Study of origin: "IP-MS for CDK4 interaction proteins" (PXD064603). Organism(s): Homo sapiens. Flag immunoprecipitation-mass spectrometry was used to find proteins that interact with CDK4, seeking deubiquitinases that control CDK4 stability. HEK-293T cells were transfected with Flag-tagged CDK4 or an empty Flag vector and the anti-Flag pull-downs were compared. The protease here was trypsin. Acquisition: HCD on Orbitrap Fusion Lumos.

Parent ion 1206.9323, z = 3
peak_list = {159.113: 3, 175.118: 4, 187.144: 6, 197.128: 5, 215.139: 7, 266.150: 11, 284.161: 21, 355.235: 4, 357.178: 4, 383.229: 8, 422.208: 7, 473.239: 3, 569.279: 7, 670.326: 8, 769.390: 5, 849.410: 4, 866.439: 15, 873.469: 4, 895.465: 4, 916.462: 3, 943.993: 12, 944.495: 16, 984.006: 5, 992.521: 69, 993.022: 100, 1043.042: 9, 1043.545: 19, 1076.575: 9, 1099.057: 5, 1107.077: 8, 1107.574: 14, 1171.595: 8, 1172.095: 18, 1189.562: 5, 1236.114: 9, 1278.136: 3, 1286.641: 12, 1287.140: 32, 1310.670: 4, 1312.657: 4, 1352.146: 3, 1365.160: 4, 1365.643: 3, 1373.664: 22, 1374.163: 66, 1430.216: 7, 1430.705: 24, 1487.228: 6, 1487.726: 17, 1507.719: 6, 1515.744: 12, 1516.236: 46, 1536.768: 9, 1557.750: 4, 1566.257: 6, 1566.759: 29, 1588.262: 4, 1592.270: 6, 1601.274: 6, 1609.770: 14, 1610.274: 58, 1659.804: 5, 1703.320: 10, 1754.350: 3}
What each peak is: y17++ isotope 993.022, y17++ 992.521, y23++ isotope 1374.163, y22++ isotope 1287.140, y23++ 1373.664, b3-H2O 284.161, y18++ isotope 1043.545, y20++ isotope 1172.095, y25++ isotope 1487.726, y16++ isotope 944.495, y7 866.439, y19++ isotope 1107.574, y28++ 1609.770, y16++ 943.993, y22++ 1286.641, y26++ 1515.744, y9 1076.575, y21++ 1236.114, y18++ 1043.042, y13 1536.768, y19++ 1107.077, b4-H2O 383.229, y20++ 1171.595, y24++ 1430.216, b2 215.139, y3-NH3 422.208, y27++ 1566.257, y25++ 1487.228, a2 187.144, y28-NH3++ 1601.274, y17-NH3++ 984.006, b2-H2O 197.128, y6 769.390, y11 1310.670, y23-NH3++ 1365.160, y7-NH3 849.410, y15++ 895.465, y27-NH3++ 1557.750, b9 873.469, y1 175.118, y22-NH3++ 1278.136
Putative peptide: ITSVSTGNLC[Propionamide]TEEQTPPPRPEAYPIPTQTYTR (90%)
Modifications: propionamide on C10
Formula: C157H248N42O54S
Precursor error: +2.2 ppm
Protein match: Afadin (AFDN, P55196)
Taxon: Homo sapiens